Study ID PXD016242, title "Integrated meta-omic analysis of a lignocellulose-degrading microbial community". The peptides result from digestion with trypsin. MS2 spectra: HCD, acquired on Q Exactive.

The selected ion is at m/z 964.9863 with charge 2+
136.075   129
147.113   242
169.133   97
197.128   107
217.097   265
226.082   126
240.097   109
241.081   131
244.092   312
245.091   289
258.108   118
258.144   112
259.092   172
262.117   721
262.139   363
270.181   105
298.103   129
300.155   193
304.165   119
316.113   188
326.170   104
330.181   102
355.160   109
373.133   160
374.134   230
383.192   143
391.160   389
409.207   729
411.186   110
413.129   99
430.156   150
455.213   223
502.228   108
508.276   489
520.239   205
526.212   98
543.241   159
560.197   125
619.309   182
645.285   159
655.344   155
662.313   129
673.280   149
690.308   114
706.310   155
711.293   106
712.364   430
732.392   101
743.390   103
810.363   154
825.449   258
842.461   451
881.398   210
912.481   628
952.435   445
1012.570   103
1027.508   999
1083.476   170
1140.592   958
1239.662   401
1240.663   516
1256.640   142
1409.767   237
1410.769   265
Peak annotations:
147.113  y1
262.139  y2
409.207  y3
508.276  y4
655.344  y5
712.364  y6
825.449  y7
912.481  y8
1027.508  y9
1140.592  y10
1239.662  y11
1409.767  y13
262.117  b2
391.160  b3
690.308  b6
245.091  b2-NH3
374.134  b3-NH3
560.197  b5-NH3
673.280  b6-NH3
662.313  a6
226.082  internal NE-H2O
241.081  internal EE-H2O
244.092  internal NE
258.144  internal SLG
259.092  internal EE
270.181  internal GLV
298.103  internal EEG-H2O
300.155  internal EGL
304.165  internal GFV
316.113  internal EEG
373.133  internal NEE
430.156  internal NEEG
1240.663  y11 iso1
1410.769  y13 iso1
Leading candidate: FNEEGLVLN[Deamidated]SLGFVFDK [0.99]
Modifications: deamidation on N9
Chemical formula: C90H133N19O28
Error: +0.7 ppm
Explained intensity: 69%
Bonds covered: 14 of 16
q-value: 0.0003
Observed mass: 1927.958 Da